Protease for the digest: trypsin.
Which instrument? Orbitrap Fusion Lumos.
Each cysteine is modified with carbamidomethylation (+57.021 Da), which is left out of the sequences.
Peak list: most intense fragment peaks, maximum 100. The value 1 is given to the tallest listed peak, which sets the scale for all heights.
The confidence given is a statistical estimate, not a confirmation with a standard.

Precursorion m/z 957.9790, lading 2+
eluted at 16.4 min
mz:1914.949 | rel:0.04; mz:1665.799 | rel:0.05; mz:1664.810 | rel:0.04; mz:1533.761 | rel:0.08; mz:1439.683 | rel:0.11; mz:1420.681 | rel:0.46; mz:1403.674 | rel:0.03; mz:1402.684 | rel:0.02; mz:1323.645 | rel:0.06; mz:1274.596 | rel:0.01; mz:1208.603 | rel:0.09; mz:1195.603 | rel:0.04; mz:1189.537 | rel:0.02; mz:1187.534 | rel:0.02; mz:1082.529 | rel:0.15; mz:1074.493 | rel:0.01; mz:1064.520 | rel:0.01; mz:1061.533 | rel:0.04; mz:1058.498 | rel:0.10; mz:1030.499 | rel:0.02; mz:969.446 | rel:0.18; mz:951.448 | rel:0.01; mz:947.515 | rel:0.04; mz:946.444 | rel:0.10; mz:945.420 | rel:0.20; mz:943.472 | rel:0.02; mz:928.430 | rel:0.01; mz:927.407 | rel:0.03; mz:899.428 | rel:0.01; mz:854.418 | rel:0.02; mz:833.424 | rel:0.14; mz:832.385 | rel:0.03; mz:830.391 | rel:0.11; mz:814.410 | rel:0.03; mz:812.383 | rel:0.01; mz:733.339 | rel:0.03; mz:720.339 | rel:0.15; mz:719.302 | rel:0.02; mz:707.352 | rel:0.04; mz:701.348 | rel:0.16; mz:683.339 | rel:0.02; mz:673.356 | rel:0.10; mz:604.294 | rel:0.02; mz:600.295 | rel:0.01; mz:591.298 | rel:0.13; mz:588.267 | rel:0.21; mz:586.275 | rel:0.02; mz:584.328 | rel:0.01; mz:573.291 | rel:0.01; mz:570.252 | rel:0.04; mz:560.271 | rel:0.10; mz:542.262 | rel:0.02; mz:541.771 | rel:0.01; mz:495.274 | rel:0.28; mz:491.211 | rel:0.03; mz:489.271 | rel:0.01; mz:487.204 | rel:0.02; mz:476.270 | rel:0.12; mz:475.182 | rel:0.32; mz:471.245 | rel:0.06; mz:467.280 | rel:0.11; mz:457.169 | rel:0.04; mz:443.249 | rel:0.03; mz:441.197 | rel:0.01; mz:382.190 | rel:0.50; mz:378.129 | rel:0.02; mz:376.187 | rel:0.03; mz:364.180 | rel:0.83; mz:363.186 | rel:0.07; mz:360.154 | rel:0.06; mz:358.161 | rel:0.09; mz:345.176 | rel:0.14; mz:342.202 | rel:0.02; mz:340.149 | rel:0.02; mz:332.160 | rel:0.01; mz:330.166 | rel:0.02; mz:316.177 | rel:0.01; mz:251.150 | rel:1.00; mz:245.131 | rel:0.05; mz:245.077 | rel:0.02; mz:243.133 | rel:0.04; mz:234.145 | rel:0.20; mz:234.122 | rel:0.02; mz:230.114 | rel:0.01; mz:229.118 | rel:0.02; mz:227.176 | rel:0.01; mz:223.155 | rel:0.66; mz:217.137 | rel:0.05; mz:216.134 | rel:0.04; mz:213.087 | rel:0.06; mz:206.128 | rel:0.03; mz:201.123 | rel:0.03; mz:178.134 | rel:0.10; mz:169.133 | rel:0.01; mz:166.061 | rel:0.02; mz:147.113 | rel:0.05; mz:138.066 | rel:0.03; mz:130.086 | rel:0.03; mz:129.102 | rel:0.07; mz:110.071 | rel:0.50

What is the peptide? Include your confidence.
  HLMLPDFDLLEDIESK - firm, 99%

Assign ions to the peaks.
- y1, 147.11
- y2, 234.15
- y3, 363.19
- y4, 476.27
- y5, 591.30
- y6, 720.34
- y7, 833.42
- y9, 1061.53
- y10, 1208.60
- y12, 1420.68
- y13, 1533.76
- y14, 1664.81
- b2, 251.15
- b3, 382.19
- b4, 495.27
- b6, 707.35
- b7, 854.42
- b8, 969.45
- b9, 1082.53
- b9^2, 541.77
- b12, 1439.68
- y1-H2O, 129.10
- y1-NH3, 130.09
- y2-H2O, 216.13
- y3-H2O, 345.18
- y5-H2O, 573.29
- b3-H2O, 364.18
- b9-H2O, 1064.52
- a2, 223.16
- a4, 467.28
- precursor, 1914.95
- int DL-CO, 201.12
- int PD, 213.09
- int LM-CO, 217.14
- int LL, 227.18
- int DL, 229.12
- int LE, 243.13
- int ED, 245.08
- int LM, 245.13
- int IES, 330.17
- int LED-H2O, 340.15
- int DLL, 342.20
- int LED, 358.16
- int PDF, 360.15
- int FDL, 376.19
- int DFD, 378.13
- int DLLE, 471.25
- int PDFD, 475.18
- int EDIE, 487.20
- int FDLL, 489.27
- int DFDL, 491.21
- int PDFDL, 588.27
- int PDFDLL, 701.35
- Imm-H, 110.07

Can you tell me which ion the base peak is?
m/z: 251.150 | Ion: b2 | Description: the first 2 residues (HL), charge 1+

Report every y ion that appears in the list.
y1, y2, y3, y4, y5, y6, y7, y9, y10, y12, y13 and y14.